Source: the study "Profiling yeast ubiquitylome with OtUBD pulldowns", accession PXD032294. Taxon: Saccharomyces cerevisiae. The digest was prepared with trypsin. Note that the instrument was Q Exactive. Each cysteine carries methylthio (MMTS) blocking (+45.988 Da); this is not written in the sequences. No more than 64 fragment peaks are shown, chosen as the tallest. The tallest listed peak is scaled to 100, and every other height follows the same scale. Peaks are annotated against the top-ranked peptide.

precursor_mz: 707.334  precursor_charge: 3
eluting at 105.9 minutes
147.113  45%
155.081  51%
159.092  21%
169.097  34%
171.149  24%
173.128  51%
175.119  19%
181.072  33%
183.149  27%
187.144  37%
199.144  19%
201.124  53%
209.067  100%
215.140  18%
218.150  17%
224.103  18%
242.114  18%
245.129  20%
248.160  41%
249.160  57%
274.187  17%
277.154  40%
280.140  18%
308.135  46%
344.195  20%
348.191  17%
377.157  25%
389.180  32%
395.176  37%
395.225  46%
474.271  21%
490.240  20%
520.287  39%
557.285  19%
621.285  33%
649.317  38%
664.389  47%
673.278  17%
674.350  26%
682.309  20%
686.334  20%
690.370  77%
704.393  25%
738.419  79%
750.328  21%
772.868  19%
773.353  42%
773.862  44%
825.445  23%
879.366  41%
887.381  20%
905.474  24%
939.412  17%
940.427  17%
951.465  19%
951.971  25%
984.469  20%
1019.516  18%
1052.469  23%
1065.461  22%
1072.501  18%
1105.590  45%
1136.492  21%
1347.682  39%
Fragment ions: 147.113 -> y1; 155.081 -> b2; 224.103 -> b3-H2O; 242.114 -> b3; 248.160 -> y2; 395.225 -> y3; 738.419 -> y6
Proposed peptide: GPSSDSM(ox)HLGHM(ox)IPFVFTK, very likely
Modified residues: oxidation on M7 and oxidation on M12
Bond coverage: 6 of 18
Protein: Tryptophan--tRNA ligase, cytoplasmic (WRS1, Q12109)
Location: 110-128
Organism: Saccharomyces cerevisiae
Order taken from the database: G1-P2, S4-I13, P14-V16